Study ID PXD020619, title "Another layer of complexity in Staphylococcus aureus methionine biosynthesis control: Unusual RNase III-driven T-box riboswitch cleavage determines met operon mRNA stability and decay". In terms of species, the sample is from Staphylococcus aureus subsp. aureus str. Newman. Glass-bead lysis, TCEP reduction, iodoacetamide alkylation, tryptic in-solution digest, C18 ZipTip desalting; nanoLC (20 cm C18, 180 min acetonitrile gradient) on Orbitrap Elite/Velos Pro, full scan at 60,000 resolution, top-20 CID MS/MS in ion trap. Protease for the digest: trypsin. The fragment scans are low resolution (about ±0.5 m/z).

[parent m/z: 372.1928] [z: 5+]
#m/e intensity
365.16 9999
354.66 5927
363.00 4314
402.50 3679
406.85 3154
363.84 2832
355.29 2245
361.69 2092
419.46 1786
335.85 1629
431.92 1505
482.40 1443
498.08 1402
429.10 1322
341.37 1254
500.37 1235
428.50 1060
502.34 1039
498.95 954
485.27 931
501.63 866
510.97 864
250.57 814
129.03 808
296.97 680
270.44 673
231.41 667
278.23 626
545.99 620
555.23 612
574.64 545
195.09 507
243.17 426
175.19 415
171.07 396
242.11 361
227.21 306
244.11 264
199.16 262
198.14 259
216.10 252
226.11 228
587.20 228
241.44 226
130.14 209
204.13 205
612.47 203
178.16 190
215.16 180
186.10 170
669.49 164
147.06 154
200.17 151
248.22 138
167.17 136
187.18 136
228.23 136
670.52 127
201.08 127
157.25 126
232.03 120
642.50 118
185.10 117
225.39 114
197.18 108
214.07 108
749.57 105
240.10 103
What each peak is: y2 (204.13) | y3 (341.37) | y3++ (171.07) | y5 (555.23) | y5++ (278.23) | y8++ (431.92) | y9++ (482.40) | y10++ (510.97) | b2 (216.10) | b6++ (363.00) | b7++ (419.46) | b9++ (498.08) | y1-H2O (129.03) | b2-H2O (198.14) | b2-NH3 (199.16)
Rank 1: SKEH(+57.02)ANIGTIGHVDHGK
Conf.: tentative
Other possibilities: (+57.02)-SKEHANIGTIGHVDHGK [speculative]; SKE(+57.02)HANIGTIGHVDHGK [speculative]